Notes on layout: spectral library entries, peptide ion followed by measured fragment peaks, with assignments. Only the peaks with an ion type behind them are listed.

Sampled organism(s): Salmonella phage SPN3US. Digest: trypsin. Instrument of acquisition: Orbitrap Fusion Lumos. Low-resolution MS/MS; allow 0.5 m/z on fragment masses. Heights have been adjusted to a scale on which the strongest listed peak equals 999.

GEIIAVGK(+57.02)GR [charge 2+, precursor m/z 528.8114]
159.1 63 a2
175.3 47 y1
187.2 227 b2
232.2 40 y2
272.2 67 a3
287.3 48 y5^2
300.2 427 b3
322.7 71 y6^2
379.3 111 y7^2
385.3 32 a4
413.2 55 b4
417.2 48 y3
435.8 36 y8^2
474.3 474 y4
484.3 50 b5
573.3 479 y5
574.3 26 y5 iso1
627.3 29 y6-NH3
644.3 999 y6
645.3 58 y6 iso1
757.4 440 y7
758.4 32 y7 iso1
Probability correct: 0.90

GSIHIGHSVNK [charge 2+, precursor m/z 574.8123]
110.2 347 H immonium
129.2 335 y1-H2O
147.1 284 y1
243.2 110 y2-H2O
244.2 255 y2-NH3
261.3 435 y2
360.3 132 y3
367.3 264 a4
395.2 582 b4
446.3 628 y8^2
480.4 166 a5
502.0 211 b10^2
508.3 196 b5
547.4 121 b6-H2O
565.9 999 precursor-H2O^2
584.4 173 y5
641.3 536 y6
702.4 108 b7
754.4 437 y7
870.4 171 b9-H2O
888.5 116 b9
891.5 171 y8
1002.5 153 b10
Probability correct: 0.99